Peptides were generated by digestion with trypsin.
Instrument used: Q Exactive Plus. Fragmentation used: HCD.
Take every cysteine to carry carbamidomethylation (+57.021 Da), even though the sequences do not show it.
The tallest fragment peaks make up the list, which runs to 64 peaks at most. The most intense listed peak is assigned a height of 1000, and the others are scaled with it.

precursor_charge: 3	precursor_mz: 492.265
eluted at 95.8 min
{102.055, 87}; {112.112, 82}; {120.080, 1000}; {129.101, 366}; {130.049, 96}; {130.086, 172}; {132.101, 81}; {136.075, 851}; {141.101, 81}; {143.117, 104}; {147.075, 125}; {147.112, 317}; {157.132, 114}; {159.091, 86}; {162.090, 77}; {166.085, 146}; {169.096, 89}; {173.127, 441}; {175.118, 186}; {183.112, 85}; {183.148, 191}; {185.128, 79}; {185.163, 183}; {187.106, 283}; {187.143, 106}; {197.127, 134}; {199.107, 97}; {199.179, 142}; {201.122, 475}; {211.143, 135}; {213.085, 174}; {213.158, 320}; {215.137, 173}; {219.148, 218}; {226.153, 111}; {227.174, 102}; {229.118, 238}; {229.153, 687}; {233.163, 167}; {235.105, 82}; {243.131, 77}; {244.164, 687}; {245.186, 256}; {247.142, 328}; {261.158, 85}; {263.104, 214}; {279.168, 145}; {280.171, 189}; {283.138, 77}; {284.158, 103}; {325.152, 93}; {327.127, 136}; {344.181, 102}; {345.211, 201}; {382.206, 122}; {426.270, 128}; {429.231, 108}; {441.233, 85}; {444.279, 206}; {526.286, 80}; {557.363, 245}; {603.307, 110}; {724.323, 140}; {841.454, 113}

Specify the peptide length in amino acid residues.
The peptide is 13 residues long.

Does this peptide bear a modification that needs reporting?
The answer is no.

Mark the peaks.
129.101 is y1-H2O, 130.086 is y1-NH3, 136.075 is immonium Y, 147.112 is y1, 201.122 is a2, 226.153 is y2-H2O, 229.118 is b2, 244.164 is y2, 327.127 is int PDN, 345.211 is y3, 426.270 is y4-H2O, 429.231 is b4, 444.279 is y4, 526.286 is b5, 557.363 is y5

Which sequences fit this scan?
IDLSPDNYLVTPK - 0.99

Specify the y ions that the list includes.
y1, y2, y3, y4 and y5.

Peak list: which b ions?
b2, b4 and b5.

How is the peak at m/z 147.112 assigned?
m/z 147.112 is identified as y1, representing the last residue (K), charge 1+.